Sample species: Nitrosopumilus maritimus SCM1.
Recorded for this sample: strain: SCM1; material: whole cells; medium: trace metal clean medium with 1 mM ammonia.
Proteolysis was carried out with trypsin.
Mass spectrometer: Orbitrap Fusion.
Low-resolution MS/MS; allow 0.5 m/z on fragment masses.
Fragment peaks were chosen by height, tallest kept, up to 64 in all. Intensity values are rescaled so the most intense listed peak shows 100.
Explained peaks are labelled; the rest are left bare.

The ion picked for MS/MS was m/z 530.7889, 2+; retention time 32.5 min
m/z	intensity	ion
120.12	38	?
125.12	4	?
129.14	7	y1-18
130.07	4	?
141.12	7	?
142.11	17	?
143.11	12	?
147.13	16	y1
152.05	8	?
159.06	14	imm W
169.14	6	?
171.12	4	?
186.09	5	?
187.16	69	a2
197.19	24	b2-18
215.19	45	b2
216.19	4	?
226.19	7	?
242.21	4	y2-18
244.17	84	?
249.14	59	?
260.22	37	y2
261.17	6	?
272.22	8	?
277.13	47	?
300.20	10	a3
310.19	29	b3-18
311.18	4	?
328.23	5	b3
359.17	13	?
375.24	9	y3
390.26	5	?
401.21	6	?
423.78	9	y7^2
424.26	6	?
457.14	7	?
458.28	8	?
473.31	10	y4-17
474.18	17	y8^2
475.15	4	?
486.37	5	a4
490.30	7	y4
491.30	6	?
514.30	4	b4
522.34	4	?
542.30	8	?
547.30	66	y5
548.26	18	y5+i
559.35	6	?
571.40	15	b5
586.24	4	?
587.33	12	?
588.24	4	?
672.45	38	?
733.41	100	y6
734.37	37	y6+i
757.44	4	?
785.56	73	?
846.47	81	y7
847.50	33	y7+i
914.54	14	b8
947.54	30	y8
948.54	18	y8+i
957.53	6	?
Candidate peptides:
1. LTLWGDDIK [99%]
PTMs: none
Calculated mass: 1059.5601 Da
Bond coverage: 8 of 8
Organism: Nitrosopumilus maritimus
Order taken from the database: none